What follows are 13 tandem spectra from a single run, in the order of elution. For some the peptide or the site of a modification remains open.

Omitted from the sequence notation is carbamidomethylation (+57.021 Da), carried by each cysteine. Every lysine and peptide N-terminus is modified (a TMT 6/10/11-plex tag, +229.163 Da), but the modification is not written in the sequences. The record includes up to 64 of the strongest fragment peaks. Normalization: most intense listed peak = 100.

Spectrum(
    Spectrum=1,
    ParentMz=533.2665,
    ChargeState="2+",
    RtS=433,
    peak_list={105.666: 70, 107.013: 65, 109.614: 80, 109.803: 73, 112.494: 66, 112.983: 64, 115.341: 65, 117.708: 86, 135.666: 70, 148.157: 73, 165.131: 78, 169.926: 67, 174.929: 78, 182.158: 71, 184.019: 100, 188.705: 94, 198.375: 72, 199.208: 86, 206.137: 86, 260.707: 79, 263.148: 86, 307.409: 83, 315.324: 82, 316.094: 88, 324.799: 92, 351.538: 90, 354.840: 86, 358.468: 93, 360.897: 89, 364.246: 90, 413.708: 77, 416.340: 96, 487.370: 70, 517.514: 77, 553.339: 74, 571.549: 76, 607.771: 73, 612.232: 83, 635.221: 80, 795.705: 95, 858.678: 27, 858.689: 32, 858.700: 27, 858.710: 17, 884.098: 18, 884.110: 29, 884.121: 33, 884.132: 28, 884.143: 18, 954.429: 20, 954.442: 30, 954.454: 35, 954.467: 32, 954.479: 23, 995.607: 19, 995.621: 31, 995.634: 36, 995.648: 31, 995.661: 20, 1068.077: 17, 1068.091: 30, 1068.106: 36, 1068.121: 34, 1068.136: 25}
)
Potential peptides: unassigned

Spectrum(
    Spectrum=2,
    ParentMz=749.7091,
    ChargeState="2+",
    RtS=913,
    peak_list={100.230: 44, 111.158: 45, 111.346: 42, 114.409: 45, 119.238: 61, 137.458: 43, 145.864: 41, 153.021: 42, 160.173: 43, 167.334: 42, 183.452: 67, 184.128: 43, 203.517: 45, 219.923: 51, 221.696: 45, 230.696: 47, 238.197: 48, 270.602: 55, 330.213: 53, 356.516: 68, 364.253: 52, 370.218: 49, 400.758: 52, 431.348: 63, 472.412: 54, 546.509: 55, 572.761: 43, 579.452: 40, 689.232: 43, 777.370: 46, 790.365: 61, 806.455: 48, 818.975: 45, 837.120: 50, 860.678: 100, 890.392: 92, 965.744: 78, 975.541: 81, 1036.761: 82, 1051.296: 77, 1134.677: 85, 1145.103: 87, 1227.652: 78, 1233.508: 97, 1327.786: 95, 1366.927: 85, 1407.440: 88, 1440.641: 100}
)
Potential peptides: unknown

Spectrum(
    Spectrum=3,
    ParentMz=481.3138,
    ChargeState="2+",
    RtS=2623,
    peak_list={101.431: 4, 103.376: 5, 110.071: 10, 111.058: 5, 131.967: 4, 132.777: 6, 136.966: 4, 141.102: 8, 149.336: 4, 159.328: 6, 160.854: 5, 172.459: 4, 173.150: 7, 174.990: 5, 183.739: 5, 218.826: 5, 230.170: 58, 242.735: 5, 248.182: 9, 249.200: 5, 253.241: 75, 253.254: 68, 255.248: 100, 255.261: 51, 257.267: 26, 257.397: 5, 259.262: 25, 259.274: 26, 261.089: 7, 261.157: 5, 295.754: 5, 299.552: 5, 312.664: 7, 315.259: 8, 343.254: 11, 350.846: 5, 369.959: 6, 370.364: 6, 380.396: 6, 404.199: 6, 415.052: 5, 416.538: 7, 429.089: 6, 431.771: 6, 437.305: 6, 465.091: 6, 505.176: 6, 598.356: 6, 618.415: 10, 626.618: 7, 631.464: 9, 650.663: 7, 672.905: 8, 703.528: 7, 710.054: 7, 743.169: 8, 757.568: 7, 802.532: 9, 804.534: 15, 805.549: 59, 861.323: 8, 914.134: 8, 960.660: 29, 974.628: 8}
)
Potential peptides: no reliable match

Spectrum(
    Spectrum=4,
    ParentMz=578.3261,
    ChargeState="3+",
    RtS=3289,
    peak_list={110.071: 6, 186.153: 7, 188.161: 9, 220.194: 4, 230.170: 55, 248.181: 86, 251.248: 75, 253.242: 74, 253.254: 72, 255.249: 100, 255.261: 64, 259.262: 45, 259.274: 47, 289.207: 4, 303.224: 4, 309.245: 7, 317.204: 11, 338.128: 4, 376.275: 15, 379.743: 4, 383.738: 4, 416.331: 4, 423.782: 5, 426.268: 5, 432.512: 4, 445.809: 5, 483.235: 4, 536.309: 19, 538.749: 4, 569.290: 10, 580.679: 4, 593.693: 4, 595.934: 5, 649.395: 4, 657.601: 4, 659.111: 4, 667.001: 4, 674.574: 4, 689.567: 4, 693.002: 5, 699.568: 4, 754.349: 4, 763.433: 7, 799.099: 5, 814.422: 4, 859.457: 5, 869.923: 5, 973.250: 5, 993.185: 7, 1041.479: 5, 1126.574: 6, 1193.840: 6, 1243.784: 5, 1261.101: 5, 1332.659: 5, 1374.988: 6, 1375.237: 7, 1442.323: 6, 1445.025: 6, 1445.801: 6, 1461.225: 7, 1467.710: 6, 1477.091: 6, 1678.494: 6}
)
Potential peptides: no confident match

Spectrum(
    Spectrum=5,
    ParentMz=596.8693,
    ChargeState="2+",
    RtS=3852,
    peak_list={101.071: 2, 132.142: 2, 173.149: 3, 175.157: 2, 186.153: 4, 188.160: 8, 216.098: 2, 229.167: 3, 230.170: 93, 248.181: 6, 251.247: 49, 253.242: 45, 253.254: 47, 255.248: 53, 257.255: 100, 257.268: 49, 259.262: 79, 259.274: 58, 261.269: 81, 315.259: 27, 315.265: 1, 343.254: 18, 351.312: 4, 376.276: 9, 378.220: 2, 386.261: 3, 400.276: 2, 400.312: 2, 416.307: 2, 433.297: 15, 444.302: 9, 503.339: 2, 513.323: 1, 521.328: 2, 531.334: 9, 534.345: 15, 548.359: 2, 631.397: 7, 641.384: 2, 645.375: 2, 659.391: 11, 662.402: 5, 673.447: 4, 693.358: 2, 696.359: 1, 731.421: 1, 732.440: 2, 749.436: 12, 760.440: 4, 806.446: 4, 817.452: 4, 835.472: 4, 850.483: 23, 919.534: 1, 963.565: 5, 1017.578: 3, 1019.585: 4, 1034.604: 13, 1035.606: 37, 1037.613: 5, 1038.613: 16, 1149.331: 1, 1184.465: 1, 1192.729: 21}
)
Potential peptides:
#1 ITSQTGK - 0.90
Peak annotations: 376.276 [y1]; 433.297 [y2]; 534.345 [y3]; 662.402 [y4]; 749.436 [y5]; 850.483 [y6]; 343.254 [b1]; 444.302 [b2]; 531.334 [b3]; 659.391 [b4]; 760.440 [b5]; 645.375 [y4-NH3]; 731.421 [y5-H2O]; 513.323 [b3-H2O]; 641.384 [b4-H2O]; 315.259 [a1]; 416.307 [a2]; 503.339 [a3]; 631.397 [a4]; 1192.729 [p]; 101.071 [immonium Q]; 230.170 [intact tag]

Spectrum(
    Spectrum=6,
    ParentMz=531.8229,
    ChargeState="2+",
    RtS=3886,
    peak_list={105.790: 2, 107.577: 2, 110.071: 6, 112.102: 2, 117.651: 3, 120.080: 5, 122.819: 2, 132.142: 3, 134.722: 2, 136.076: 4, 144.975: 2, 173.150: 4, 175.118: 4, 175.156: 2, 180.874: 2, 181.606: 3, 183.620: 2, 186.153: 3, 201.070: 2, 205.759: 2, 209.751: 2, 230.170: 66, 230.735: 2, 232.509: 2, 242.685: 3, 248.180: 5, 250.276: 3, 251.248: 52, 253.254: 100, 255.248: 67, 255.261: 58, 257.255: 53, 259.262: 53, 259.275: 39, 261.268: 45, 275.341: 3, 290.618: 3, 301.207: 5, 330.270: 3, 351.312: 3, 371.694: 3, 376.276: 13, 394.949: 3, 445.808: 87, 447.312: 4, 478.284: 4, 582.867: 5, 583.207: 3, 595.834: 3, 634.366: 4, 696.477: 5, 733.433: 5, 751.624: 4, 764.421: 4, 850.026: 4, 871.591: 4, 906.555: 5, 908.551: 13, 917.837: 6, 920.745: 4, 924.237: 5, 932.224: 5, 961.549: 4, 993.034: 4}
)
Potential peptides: no reliable match

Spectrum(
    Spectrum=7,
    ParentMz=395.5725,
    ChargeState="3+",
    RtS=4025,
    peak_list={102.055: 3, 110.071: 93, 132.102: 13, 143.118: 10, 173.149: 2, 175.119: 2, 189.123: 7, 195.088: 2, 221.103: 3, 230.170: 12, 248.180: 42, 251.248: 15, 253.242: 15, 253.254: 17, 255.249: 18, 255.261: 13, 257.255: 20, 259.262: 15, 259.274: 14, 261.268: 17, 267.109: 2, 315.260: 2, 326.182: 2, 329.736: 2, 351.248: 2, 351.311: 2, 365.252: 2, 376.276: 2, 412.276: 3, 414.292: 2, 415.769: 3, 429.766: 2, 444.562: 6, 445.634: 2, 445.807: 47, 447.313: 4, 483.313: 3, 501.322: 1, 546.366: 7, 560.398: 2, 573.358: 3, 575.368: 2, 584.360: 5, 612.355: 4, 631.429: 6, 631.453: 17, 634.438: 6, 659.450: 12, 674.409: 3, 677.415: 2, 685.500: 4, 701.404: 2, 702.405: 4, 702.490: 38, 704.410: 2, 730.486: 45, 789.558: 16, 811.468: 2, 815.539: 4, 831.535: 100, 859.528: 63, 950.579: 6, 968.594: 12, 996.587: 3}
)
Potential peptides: no peptide assigned

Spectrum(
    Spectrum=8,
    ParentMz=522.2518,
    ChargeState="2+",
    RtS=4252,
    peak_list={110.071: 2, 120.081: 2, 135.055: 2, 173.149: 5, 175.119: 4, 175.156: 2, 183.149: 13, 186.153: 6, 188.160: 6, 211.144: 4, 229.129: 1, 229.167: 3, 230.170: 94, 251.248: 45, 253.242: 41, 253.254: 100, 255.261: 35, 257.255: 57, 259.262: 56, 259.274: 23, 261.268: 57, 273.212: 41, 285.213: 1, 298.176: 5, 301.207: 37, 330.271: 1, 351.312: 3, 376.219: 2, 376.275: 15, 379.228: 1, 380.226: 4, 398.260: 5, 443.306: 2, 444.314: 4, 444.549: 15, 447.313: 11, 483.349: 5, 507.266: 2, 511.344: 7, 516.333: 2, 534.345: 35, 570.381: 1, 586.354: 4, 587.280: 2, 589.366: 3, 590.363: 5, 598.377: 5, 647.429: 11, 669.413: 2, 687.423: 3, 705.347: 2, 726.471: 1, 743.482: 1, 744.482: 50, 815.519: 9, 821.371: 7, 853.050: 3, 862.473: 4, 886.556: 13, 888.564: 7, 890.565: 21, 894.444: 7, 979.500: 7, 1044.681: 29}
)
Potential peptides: none found

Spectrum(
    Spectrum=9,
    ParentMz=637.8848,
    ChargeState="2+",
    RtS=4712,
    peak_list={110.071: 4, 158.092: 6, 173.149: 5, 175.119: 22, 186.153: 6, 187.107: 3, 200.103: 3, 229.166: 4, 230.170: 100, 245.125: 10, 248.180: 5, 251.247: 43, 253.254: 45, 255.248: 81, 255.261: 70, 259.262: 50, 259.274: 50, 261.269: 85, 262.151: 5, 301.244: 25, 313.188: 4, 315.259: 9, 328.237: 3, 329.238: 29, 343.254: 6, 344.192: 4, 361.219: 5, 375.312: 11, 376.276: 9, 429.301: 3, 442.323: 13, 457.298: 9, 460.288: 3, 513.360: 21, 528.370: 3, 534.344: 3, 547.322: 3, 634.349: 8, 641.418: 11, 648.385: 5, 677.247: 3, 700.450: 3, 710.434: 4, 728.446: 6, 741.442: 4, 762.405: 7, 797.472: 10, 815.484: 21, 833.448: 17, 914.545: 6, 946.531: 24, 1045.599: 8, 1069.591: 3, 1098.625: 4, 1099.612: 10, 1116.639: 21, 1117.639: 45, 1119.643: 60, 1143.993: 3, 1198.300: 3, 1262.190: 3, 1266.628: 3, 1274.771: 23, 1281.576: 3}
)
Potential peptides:
#1 VLQASTGTLR - 0.40
#2 VLAQSTGTLR - 0.30
Peak annotations (top candidate): 175.119 [y1]; 547.322 [y5]; 634.349 [y6]; 833.448 [y8]; 946.531 [y9]; 329.238 [b1]; 442.323 [b2]; 641.418 [b4]; 728.446 [b5]; 158.092 [y1-NH3]; 344.192 [y7-H2O^2]; 710.434 [b5-H2O]; 301.244 [a1]; 700.450 [a5]; 1274.771 [p]; 230.170 [intact tag]

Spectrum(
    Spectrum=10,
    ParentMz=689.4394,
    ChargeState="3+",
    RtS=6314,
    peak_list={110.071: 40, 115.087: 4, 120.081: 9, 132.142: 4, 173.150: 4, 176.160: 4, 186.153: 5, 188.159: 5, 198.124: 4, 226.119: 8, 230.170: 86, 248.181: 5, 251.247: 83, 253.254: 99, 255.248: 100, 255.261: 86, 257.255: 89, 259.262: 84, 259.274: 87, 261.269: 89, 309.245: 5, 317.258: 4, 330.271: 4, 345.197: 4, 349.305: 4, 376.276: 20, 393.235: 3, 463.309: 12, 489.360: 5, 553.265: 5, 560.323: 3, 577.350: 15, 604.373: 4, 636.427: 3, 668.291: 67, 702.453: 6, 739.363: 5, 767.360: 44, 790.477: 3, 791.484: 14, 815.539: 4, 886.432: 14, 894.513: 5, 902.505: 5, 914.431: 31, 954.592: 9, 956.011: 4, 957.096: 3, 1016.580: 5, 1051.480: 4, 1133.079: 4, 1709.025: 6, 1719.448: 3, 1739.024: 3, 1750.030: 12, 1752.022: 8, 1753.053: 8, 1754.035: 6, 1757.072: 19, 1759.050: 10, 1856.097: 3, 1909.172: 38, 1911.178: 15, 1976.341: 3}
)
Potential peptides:
#1 DKLKEEFLK - 0.90
Peak annotations: 376.276 [y1]; 489.360 [y2]; 636.427 [y3]; 894.513 [y5]; 345.197 [b1]; 702.453 [b2]; 815.539 [b3]; 120.081 [immonium F]; 230.170 [intact tag]

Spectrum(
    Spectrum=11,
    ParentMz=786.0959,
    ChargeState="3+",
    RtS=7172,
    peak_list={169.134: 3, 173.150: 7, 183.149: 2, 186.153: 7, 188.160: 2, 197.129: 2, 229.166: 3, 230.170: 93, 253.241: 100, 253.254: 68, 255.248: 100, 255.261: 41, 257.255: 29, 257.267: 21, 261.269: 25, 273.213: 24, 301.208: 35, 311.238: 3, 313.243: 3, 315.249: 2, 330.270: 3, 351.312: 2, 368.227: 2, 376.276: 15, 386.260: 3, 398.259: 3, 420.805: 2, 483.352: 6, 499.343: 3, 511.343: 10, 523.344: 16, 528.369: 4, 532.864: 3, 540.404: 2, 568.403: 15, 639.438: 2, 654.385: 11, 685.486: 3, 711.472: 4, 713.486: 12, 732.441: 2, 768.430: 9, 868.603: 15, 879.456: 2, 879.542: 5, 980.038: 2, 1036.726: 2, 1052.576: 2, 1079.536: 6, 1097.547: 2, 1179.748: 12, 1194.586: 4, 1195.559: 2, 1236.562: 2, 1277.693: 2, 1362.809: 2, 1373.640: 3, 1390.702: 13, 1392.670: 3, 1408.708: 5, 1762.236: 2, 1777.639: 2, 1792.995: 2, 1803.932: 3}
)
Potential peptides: unassigned

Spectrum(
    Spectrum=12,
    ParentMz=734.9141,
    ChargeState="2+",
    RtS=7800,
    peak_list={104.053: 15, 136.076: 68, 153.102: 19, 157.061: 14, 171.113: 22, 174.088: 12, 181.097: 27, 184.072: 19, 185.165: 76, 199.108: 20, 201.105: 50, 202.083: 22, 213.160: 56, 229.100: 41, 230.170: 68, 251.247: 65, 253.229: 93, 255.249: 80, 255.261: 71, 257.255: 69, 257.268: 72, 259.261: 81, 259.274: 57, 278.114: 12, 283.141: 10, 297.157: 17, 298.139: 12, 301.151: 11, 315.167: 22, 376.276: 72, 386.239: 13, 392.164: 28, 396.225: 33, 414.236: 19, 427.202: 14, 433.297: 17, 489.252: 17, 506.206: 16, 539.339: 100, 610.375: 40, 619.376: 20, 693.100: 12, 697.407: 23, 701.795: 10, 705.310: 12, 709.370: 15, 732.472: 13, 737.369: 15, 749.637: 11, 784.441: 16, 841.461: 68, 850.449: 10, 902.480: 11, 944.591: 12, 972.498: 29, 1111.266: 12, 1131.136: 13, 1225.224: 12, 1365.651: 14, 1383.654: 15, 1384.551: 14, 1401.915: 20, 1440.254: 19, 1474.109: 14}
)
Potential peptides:
#1 SGDTFLWGK - 0.70
Peak annotations: 376.276 [y1]; 433.297 [y2]; 619.376 [y3]; 732.472 [y4]; 489.252 [b3]; 737.369 [b5]; 850.449 [b6]; 709.370 [a5]; 230.170 [intact tag]

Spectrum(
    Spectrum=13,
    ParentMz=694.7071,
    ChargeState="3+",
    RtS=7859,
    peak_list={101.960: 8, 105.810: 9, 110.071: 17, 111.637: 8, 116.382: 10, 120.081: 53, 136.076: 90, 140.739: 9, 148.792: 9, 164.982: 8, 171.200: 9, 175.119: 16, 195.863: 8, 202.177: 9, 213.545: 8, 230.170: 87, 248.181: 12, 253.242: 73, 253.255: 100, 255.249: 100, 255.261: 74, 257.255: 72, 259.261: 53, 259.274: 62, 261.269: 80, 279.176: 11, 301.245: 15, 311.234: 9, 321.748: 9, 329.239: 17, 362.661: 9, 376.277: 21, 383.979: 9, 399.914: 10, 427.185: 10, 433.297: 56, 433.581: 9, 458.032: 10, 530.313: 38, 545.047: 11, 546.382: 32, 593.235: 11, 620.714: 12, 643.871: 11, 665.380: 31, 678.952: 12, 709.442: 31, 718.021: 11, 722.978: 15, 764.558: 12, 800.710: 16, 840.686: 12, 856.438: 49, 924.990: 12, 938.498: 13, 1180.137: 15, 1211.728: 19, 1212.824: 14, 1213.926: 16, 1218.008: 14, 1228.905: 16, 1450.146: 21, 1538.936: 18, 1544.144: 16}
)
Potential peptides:
#1 VSNYYFNQQYLGK - 0.95
Peak annotations: 376.277 [y1]; 433.297 [y2]; 546.382 [y3]; 709.442 [y4]; 329.239 [b1]; 530.313 [b3]; 856.438 [b5]; 301.245 [a1]; 120.081 [immonium F]; 136.076 [immonium Y]; 230.170 [intact tag]

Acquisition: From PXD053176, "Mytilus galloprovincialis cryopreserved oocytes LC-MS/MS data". Taxonomy: Mytilus galloprovincialis. Sample conditions: material: oocytes; multiplexed conditions: seawater control, DMSO 1.5 M, ethylene glycol 1.5 M, each cryoprotectant with flash freezing or monitored slow freezing; fraction: 6. The protease used was trypsin. The mass spectrometer used for acquisition was LTQ Orbitrap Elite.